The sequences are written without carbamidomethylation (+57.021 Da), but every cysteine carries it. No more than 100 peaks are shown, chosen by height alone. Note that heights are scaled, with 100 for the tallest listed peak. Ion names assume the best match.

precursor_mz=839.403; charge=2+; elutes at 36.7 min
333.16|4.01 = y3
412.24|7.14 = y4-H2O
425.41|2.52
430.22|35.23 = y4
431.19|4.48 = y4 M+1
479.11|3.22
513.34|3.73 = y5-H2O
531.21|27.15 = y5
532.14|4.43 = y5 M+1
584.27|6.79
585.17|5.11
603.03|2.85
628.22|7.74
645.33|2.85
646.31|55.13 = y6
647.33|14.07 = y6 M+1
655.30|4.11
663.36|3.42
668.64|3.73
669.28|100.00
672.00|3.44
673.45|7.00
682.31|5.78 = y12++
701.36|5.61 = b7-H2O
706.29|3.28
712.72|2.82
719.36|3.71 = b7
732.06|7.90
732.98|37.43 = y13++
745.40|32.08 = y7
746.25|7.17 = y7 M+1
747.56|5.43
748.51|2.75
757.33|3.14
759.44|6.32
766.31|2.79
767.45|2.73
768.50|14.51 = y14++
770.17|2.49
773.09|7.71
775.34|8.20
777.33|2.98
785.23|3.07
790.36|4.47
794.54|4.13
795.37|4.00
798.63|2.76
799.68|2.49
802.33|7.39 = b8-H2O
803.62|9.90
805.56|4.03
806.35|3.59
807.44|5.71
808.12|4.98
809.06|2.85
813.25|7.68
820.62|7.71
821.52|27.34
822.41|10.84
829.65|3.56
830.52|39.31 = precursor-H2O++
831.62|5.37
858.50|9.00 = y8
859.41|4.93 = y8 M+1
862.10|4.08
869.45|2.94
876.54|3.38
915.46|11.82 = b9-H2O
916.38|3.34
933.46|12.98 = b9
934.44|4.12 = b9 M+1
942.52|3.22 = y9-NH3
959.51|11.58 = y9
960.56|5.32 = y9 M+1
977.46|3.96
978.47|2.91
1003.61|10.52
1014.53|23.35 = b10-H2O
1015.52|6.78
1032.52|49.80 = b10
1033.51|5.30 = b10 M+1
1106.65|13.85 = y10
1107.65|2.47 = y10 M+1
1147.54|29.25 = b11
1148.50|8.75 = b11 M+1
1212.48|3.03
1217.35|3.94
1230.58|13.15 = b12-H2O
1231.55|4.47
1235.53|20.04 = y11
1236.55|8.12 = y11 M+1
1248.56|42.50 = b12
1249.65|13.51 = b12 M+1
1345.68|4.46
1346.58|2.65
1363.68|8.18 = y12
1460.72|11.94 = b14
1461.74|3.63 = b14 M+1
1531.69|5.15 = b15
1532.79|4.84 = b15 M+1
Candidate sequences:
- AAATQEM(ox)TLVDTPN(deam)AK (secure)
Formula: C69H116N18O28S
Calculated monoisotopic mass: 1676.7927 Da
Bond coverage: 14 of 15
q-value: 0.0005
Organism: Escherichia coli
Stretches of unproven order: none

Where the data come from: Source species: Escherichia coli. Sample conditions: method: C18 nanoLC, Orbitrap Fusion Lumos, positive mode, DDA CID. The proteins were cleaved with trypsin. Fragmented using CID. Fragment m/z values are accurate only to about 0.5.